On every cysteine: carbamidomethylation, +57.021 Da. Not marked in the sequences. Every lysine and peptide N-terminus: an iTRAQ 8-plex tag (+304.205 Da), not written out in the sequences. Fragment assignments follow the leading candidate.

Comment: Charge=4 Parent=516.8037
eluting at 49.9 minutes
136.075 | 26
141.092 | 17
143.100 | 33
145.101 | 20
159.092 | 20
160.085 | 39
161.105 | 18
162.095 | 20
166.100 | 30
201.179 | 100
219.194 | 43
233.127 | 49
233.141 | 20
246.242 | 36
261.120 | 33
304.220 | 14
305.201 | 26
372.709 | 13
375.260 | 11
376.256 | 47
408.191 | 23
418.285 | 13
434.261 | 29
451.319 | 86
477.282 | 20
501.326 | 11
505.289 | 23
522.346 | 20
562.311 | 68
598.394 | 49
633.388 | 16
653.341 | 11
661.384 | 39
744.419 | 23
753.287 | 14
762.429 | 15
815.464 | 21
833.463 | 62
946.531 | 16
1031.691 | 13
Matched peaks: 451.319 [y1 +K] | 598.394 [y2 +F] | 376.256 [b1 +A] | 505.289 [b2 +E] | 562.311 [b3 +G] | 661.384 [b4 +V] | 762.429 [b5 +T] | 833.463 [b6 +A] | 744.419 [b5-H2O] | 815.464 [b6-H2O] | 633.388 [a4] | 408.191 [internal-PYF] | 136.075 [immonium Y]
Candidate sequences:
1) AEGVTALPYFLFK: 99%
Mods: only the fixed ones | Molecular formula: C86[13C]14H154N20[15N]2O24 | Monoisotopic mass: 2063.1917 Da | Intensity explained: 42% | Bond coverage: 8 of 12 | Protein: Ubiquitin-like modifier-activating enzyme ATG7 (Atg7, Q9D906) | Precursor neutral mass: 2063.186 Da

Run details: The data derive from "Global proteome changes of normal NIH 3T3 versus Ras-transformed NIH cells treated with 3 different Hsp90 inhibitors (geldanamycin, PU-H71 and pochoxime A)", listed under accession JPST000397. Sample: Mus musculus. Recorded for this sample: material: cultured fibroblast cells; time: 24 h treatment; medium: DMEM with 10% fetal bovine serum; mixed in run: normal NIH-3T3 and Ras-transformed NIH-3T3 cells treated with vehicle (DMSO), geldanamycin, PU-H71 or pochoxime A. Enzymatic digestion was performed using trypsin. The measurements were made on TripleTOF 5600.